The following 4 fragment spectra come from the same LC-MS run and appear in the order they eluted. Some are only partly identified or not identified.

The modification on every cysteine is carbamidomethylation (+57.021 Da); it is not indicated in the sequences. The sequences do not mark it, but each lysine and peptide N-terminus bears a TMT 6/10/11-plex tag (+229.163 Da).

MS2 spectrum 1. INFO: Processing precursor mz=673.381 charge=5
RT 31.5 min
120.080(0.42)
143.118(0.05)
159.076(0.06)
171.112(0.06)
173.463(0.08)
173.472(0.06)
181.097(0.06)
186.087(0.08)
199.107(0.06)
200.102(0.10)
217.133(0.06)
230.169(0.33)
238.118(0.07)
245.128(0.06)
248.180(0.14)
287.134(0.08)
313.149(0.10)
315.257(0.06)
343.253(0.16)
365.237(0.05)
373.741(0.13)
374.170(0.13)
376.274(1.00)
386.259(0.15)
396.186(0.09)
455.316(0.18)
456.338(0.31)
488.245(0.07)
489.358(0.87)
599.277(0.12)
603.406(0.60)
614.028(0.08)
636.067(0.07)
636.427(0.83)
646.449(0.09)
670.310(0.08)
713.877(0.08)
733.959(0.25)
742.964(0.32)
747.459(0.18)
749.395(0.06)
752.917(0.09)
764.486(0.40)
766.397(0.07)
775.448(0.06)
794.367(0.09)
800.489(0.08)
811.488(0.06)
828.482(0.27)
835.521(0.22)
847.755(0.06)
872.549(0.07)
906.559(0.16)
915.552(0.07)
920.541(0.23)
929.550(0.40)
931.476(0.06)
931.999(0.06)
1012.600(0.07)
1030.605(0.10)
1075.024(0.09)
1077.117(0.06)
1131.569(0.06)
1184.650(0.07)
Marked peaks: y1 (376.274) | y2 (489.358) | y3 (636.427) | y4 (764.486) | y5 (835.521) | y6 (906.559) | y13^2+ (752.917) | b1 (343.253) | b2 (456.338) | b3 (603.406) | b6 (872.549) | b8 (1030.605) | b10^2+ (742.964) | y4-NH3 (747.459) | b8-H2O (1012.600) | b10-H2O^2+ (733.959) | b13-H2O^2+ (920.541) | a1 (315.257) | int(TG) (159.076) | int(PT-CO) (171.112) | int(PT-H2O) (181.097) | int(GQ) (186.087) | int(PT) (199.107) | int(QA) (200.102) | int(PF-CO) (217.133) | int(PF) (245.128) | int(TGQ) (287.134) | int(PSGA) (313.149) | int(PFE) (374.170) | int(PK) (455.316) | int(PTGTPK) (811.488) | int(PKPFE) (828.482) | immonium F (120.080) | cleaved tag (230.169)
Match: LIFAPTGTPKPFEPSGATGQAAQFLK via the M+1 peak (more likely than not); or LIFAPTGTPKPFEPSGATGQ[Deamidated]AAQFLK (less likely)
A deamidated peptide is hard to tell from a heavier isotope of the unmodified one.

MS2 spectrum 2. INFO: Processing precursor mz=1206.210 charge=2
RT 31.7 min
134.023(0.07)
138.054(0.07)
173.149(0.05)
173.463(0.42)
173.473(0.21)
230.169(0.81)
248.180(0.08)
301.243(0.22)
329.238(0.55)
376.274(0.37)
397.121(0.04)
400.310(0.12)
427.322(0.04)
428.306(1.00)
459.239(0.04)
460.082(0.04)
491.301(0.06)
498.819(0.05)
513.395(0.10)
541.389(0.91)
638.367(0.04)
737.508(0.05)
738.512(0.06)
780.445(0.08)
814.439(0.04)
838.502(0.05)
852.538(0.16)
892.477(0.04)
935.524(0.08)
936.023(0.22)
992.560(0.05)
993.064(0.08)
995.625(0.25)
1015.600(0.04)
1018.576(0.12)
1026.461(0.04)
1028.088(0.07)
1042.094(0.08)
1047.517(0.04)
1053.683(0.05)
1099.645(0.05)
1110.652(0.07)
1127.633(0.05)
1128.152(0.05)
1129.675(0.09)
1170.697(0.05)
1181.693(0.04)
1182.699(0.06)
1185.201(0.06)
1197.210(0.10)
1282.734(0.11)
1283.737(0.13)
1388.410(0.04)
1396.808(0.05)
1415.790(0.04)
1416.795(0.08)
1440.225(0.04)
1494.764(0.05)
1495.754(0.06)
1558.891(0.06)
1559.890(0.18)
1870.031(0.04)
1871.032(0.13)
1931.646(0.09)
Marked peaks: y1 (376.274) | y2 (491.301) | y3 (638.367) | y4 (995.625) | y5 (1110.652) | y6 (1181.693) | y7 (1282.734) | y9 (1558.891) | y12 (1870.031) | y12^2+ (935.524) | b1 (329.238) | b2 (428.306) | b3 (541.389) | b5 (737.508) | b6 (852.538) | b7 (1015.600) | b11 (1415.790) | a1 (301.243) | a2 (400.310) | a3 (513.395) | cleaved tag (230.169) | b5 iso1 (738.512) | y12^2+ iso1 (936.023) | y6 iso1 (1182.699) | y7 iso1 (1283.737) | b11 iso1 (1416.795) | y9 iso1 (1559.890) | y12 iso1 (1871.032)
Match: VVLPVDYITADKFDK via the M+1 peak (almost certain)
Modifications: only the fixed ones
Cleavages seen: 13 of 14
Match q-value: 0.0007

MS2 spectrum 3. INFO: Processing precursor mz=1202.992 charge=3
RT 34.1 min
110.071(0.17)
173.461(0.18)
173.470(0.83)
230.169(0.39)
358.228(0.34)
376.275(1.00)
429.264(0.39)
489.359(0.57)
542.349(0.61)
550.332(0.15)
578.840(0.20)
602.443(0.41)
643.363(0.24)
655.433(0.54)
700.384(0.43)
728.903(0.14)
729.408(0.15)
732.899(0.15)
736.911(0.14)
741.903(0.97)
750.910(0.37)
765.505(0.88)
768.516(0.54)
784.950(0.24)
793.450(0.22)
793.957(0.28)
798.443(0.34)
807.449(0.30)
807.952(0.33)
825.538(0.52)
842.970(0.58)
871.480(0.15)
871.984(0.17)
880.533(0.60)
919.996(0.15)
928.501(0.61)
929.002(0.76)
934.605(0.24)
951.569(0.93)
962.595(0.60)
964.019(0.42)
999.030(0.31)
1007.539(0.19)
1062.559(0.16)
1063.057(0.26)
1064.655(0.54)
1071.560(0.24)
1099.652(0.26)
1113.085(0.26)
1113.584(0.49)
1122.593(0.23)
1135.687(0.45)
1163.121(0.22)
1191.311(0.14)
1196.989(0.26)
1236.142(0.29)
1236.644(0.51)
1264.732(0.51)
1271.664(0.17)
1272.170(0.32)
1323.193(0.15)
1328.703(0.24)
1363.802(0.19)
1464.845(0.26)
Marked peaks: y1 (376.275) | y2 (489.359) | y3 (602.443) | y4 (765.505) | y5 (880.533) | y6 (951.569) | y7 (1064.655) | y8 (1135.687) | y9 (1264.732) | y10 (1363.802) | y11 (1464.845) | b1 (358.228) | b2 (429.264) | b3 (542.349) | b4 (655.433) | b5 (768.516) | b6 (825.538) | b7 (962.595) | b8 (1099.652) | b8^2+ (550.332) | b9^2+ (578.840) | b10^2+ (643.363) | b11^2+ (700.384) | b12^2+ (750.910) | b13^2+ (807.449) | b14^2+ (842.970) | b15^2+ (871.480) | b16^2+ (928.501) | b17^2+ (964.019) | b18^2+ (1007.539) | b19^2+ (1071.560) | b22^2+ (1236.142) | b23^2+ (1271.664) | b12-H2O^2+ (741.903) | b13-H2O^2+ (798.443) | b18-NH3^2+ (999.030) | b19-H2O^2+ (1062.559) | b19-NH3^2+ (1063.057) | b20-H2O^2+ (1113.085) | b20-NH3^2+ (1113.584) | a7 (934.605) | prec-NH3^3+ (1196.989) | immonium H (110.071) | cleaved tag (230.169) | b13^2+ iso1 (807.952) | b15^2+ iso1 (871.984) | b16^2+ iso1 (929.002) | b22^2+ iso1 (1236.644) | b23^2+ iso1 (1272.170)
Match: QAILIGHHGENTIAGNASQTVEALADYLIK via the M+1 peak (highly likely)
Modifications: only the fixed ones
Cleavages seen: 29 of 29

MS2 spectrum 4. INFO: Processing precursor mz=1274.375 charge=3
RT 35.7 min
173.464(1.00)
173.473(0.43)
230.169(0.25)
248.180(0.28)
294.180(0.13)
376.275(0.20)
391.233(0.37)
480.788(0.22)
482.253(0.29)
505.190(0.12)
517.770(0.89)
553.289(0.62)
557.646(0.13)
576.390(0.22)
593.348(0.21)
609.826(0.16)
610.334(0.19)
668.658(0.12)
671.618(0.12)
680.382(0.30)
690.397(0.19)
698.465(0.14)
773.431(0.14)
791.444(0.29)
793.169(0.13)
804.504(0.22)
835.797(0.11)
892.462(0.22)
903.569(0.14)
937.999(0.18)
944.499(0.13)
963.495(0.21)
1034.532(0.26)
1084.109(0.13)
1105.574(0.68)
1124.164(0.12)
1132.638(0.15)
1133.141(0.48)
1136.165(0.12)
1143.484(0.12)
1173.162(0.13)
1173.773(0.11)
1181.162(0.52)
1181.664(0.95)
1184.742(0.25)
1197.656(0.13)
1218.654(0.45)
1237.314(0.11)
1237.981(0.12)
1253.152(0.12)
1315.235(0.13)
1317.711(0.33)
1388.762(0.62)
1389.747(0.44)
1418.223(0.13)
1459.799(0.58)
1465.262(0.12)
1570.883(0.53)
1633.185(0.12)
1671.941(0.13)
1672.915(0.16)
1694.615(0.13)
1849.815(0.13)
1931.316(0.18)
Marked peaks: y1 (376.275) | y3 (576.390) | y5 (804.504) | y6 (903.569) | y9 (1184.742) | y13 (1570.883) | y14 (1671.941) | y18^2+ (1084.109) | y19^2+ (1132.638) | y20^2+ (1181.162) | b3 (593.348) | b4 (680.382) | b6 (892.462) | b7 (963.495) | b8 (1034.532) | b9 (1105.574) | b10 (1218.654) | b11 (1317.711) | b12 (1388.762) | b13 (1459.799) | int(PPV) (294.180) | int(PPPV) (391.233) | int(PPPVWL) (690.397) | cleaved tag (230.169) | y19^2+ iso1 (1133.141) | y20^2+ iso1 (1181.664)
Match: LYSSPDAAALVAAPPPVWLTPDSSPAIVLDTVK via the M+1 peak (almost certain)
Modifications: only the fixed ones
Cleavages seen: 19 of 32
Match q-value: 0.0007

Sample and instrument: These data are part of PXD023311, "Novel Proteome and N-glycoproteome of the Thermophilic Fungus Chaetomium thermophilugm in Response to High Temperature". Sampled organism(s): Thermochaetoides thermophila. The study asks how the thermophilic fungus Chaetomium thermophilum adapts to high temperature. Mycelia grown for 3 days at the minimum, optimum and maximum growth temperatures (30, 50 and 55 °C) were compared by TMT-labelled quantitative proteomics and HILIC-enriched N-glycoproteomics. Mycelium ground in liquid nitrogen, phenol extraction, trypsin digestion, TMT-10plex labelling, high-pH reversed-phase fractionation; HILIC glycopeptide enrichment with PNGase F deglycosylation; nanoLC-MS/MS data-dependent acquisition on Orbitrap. Recorded for this sample: strain: CGMCC 3.17990; material: mycelium; medium: CCM medium; time: 3 days growth; temperature: 30, 50 and 55 °C mixed in one TMT set; fraction: 13. Proteins were subjected to digestion with trypsin. The fragmentation method was HCD, and the measurements were made on Q Exactive Plus.